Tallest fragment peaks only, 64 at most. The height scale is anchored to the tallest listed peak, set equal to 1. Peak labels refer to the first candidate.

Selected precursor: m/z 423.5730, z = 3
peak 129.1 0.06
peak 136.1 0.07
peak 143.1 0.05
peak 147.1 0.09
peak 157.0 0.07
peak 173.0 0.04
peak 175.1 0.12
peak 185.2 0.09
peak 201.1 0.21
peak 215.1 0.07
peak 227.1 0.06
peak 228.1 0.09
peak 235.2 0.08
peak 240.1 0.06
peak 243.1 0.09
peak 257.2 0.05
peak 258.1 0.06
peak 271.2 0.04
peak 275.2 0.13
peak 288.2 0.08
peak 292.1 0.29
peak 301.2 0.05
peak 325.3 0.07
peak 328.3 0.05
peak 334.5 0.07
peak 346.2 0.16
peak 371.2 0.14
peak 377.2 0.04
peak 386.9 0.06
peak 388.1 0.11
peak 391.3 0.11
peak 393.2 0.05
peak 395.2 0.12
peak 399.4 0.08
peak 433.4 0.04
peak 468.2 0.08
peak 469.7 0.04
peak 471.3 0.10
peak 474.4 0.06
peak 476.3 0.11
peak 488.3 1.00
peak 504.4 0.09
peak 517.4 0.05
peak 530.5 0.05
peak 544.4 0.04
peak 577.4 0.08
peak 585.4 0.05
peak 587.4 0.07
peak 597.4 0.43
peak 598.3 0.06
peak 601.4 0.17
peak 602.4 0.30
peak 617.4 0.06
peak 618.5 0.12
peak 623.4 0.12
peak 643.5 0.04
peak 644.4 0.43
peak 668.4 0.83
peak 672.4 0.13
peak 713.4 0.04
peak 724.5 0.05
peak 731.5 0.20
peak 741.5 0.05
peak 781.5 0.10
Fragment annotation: y(1) at 147.1 | y(2) at 275.2 | y(3) at 346.2 | y(5) at 488.3 | y(6) at 601.4 | y(6)^2+ at 301.2 | y(7) at 672.4 | b(3) at 371.2 | b(4) at 468.2 | b(5) at 597.4 | b(6) at 668.4 | b(7) at 781.5 | b(7)^2+ at 391.3 | y(2)-H2O at 257.2 | y(2)-NH3 at 258.1 | y(5)-NH3 at 471.3 | a(2) at 228.1 | b(5) iso1 at 598.3
Top candidate: RVDPEAIAAAQK (confidence 99%)
Formula: C54H93N17O18
Calculated mass: 1267.6884 Da
Mass error: +6.9 ppm
Bonds covered: 8 of 11
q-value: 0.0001
Residues the ladder does not order: R1-D3

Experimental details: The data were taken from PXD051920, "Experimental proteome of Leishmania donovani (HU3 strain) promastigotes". Source species: Leishmania donovani. Proteolytic enzyme: trypsin. The spectra were recorded on LTQ Orbitrap Velos. The fragment scans are low resolution (about ±0.5 m/z).